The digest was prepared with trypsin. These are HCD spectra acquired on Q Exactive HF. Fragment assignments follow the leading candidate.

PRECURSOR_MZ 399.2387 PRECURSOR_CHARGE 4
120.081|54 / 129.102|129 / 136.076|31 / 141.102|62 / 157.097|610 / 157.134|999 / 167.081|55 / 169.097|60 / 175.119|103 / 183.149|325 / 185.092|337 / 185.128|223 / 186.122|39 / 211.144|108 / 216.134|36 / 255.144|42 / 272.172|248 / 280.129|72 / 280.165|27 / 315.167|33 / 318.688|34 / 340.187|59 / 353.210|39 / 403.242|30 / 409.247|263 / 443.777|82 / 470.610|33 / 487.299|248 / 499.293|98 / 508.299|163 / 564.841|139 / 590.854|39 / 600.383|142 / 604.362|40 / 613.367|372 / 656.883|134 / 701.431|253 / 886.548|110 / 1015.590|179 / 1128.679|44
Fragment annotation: internal PS-CO 157.10; a2 157.13; internal PS-H2O 167.08; y1 175.12; internal LP-CO 183.15; internal PS 185.09; b2 185.13; internal LP 211.14; internal SK 216.13; y2-NH3 255.14; y2 272.17; internal EK[Carbamidomethyl] 315.17; internal PIE 340.19; y12⁴⁺ 353.21; y10³⁺ 409.25; y7²⁺ 443.78; y12³⁺ 470.61; y4 487.30; y8-H2O²⁺ 499.29; y8²⁺ 508.30; y9²⁺ 564.84; y5 600.38; y10-H2O²⁺ 604.36; y10²⁺ 613.37; y11²⁺ 656.88; y6 701.43; y7 886.55; y8 1015.59; y9 1128.68
Candidates:
1. ALPSPIEK[Carbamidomethyl]TISKPR, 90%
PTMs: carbamidomethylation on K8
Molecular formula: C71H124N20O21
Intensity explained: 91%
Backbone bonds with an ion: 11 of 13
Neutral mass: 1592.926 Da
Residues whose order the peaks leave open: A1-L2, S11-K12